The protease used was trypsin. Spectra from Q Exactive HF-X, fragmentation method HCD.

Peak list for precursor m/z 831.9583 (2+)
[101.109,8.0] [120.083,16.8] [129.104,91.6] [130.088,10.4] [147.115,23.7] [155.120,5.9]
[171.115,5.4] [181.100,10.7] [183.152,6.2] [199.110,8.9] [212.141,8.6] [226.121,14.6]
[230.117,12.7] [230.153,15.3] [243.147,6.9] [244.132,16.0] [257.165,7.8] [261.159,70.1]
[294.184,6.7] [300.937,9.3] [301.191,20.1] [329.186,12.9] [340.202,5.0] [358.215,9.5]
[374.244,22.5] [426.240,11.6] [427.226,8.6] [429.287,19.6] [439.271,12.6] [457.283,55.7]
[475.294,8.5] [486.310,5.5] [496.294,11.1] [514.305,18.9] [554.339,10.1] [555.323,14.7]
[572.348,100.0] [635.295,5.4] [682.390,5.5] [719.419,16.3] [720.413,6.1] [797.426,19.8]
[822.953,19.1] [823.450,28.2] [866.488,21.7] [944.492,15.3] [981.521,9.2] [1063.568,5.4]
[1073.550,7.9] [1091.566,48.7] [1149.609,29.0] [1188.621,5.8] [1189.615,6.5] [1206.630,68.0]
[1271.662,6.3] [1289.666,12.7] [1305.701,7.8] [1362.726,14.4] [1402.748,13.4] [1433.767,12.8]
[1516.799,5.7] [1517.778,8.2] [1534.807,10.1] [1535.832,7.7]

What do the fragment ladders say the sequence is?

The precursor is at m/z 831.9583, its charge is 2+, and its neutral mass is 1661.902 Da.

Take water plus a proton (19.018) as the start and read the y series from the C-terminus:
y1 147.115: +128.097 = K
y2 261.159: +114.044 = N
y3 374.244: +113.085 = L/I
y4 475.294: +101.050 = T
y5 572.348: +97.054 = P
y6 719.419: +147.071 = F
y7 866.488: +147.069 = F
y8 981.521: +115.033 = D
y10 1149.609: +168.088 = a mass that would fit A + P
y11 1206.630: +57.021 = G
y12 1305.701: +99.071 = V
y13 1362.726: +57.025 = G
y14 1433.767: +71.041 = A
y15 1534.807: +101.040 = T
From the last y ion to the intact peptide (MH+): 128.10 = K

b-ion ladder, read starting at the N-terminus, from a single proton (1.007):
b2 230.153: +229.146 = a mass that would fit K + T
b3 301.191: +71.038 = A
b4 358.215: +57.024 = G
b5 457.283: +99.068 = V
b6 514.305: +57.022 = G
b(n) 797.426: +283.121 = a mass that would fit P + W
b(n) 944.492: +147.066 = F
b(n) 1091.566: +147.074 = F
b(n) 1188.621: +97.055 = P
b(n) 1289.666: +101.045 = T
b(n) 1402.748: +113.082 = L/I
b(n) 1516.799: +114.051 = N
Interval from the last b ion to the full peptide (MH+ less H2O): 128.10 = K

So far the sequence reads KTAGVG{168.088}DFFPTLNK, with masses in place of the unread parts. Any L could be I.

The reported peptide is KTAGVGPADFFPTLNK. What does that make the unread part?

The gap of 168.088 is PA, calculated 168.090.
Whole peptide: calculated 1661.878 Da, measured 1661.902.

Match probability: 0.99
Assignments: 147.115: y1, 261.159: y2, 374.244: y3, 475.294: y4, 572.348: y5, 719.419: y6, 866.488: y7, 981.521: y8, 1149.609: y10, 1206.630: y11, 1305.701: y12, 1362.726: y13, 1433.767: y14, 1534.807: y15, 230.153: b2, 301.191: b3, 358.215: b4, 457.283: b5, 514.305: b6, 797.426: b9, 944.492: b10, 1091.566: b11, 1188.621: b12, 1289.666: b13, 1402.748: b14, 1516.799: b15, 129.104: y1-H2O, 130.088: y1-NH3, 243.147: y2-H2O, 244.132: y2-NH3, 554.339: y5-H2O, 555.323: y5-NH3, 1517.778: y15-NH3, 212.141: b2-H2O, 340.202: b4-H2O, 439.271: b5-H2O, 496.294: b6-H2O, 1073.550: b11-H2O, 1271.662: b13-H2O, 101.109: a1, 429.287: a5, 486.310: a6, 1063.568: a11, 822.953: p-H2O^2, 823.450: p-NH3^2, 171.115: internal PT-CO, 181.100: internal PT-H2O, 199.110: internal PT, 226.121: internal GPA, 230.117: internal TAG, 329.186: internal TLN, 426.240: internal PTLN, 120.083: Imm-F, 1189.615: b12 iso1